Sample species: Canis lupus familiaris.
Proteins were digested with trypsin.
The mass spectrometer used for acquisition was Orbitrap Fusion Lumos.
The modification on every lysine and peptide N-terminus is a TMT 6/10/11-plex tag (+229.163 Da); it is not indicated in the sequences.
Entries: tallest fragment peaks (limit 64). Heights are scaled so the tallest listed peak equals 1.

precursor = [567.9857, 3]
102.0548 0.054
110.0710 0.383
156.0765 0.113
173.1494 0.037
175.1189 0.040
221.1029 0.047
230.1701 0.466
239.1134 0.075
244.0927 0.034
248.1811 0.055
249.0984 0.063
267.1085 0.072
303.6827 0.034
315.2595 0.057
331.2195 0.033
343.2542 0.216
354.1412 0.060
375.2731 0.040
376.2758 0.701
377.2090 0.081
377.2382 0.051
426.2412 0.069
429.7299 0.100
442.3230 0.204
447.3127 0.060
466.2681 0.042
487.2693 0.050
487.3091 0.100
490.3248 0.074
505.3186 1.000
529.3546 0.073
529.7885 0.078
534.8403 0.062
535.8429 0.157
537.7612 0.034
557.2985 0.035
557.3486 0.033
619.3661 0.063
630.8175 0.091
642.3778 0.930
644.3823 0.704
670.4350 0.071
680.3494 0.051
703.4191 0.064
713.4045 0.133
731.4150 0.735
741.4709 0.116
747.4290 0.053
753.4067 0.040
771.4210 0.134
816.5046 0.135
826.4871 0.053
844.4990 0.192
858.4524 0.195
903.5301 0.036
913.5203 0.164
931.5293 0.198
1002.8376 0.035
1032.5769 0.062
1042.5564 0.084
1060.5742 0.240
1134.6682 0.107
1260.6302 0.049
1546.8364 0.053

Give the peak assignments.
imm(E) at 102.0548 | imm(H) at 110.0710 | cleaved tag at 230.1701 | int. EH-CO at 239.1134 | int. EH-H2O at 249.0984 | int. EH at 267.1085 | a1 at 315.2595 | b1 at 343.2542 | int. SEH at 354.1412 | y1 at 376.2758 | y4-H2O^2 at 377.2090 | y5^2 at 429.7299 | b2 at 442.3230 | y2-H2O at 487.3091 | y2 at 505.3186 | b3 at 529.3546 | y7^2 at 529.7885 | y9^2 at 630.8175 | y3 at 642.3778 | b4 at 644.3823 | y10^2 at 680.3494 | a5 at 703.4191 | b5-H2O at 713.4045 | b5 at 731.4150 | y4-H2O at 753.4067 | y4 at 771.4210 | a6 at 816.5046 | b6-H2O at 826.4871 | b6 at 844.4990 | y5 at 858.4524 | a7 at 903.5301 | b7-H2O at 913.5203 | b7 at 931.5293 | a8 at 1032.5769 | b8-H2O at 1042.5564 | b8 at 1060.5742 | y9 at 1260.6302

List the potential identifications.
1) LVSDSLSEHEK | 99%

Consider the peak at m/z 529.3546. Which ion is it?
m/z 529.3546 is assigned as b3, that is, the first 3 residues (LVS), charge 1+.

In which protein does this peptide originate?
Zinc finger RNA-binding protein (ZFR, A0A8C0SGD0), residues 756 to 766.

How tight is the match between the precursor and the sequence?
Since the calculated m/z is 567.9856, the error works out to +0.1 ppm.